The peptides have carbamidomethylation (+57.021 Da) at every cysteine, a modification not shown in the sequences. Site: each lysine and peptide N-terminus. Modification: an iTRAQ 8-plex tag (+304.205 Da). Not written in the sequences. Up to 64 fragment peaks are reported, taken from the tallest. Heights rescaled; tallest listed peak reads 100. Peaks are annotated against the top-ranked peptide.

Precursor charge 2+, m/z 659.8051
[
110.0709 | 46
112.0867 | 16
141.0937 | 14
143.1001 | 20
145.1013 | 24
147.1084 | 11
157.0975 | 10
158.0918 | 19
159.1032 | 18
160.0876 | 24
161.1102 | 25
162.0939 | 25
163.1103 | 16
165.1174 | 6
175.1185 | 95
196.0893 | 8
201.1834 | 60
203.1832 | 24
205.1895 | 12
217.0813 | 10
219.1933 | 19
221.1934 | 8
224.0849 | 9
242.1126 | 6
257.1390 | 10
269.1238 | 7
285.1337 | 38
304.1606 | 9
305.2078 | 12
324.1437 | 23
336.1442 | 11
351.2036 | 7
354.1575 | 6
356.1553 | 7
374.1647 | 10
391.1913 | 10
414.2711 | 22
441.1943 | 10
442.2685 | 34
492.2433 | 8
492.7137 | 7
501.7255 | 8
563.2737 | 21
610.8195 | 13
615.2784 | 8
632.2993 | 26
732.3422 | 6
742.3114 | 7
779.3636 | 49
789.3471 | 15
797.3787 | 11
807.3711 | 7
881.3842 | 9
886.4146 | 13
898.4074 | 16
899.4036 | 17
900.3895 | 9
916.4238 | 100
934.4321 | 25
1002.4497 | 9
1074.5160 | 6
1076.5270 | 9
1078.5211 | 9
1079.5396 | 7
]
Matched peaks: 110.0709 -> imm. H; 112.0867 -> imm. R-NH3; 158.0918 -> y1-NH3+; 175.1185 -> y1+; 304.1606 -> y2+; 305.2078 -> intact tag; 374.1647 -> y3-NH3+; 391.1913 -> y3+; 414.2711 -> a1+; 442.2685 -> b1+; 492.2433 -> y4+; 563.2737 -> y5+; 610.8195 -> precursor-H3PO4++; 632.2993 -> y6-H3PO4+; 779.3636 -> y7-H3PO4+
Candidate: HFS[Phospho]ATSER (99%)
Modifications: phosphorylation on S3; Theoretical neutral mass: 1317.6021 Da

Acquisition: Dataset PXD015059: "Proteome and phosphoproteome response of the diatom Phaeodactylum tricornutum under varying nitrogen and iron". Sample from Phaeodactylum tricornutum. Experimental condition: material: cells; fraction: fraction 2. For these measurements the instrument was LTQ Orbitrap Velos.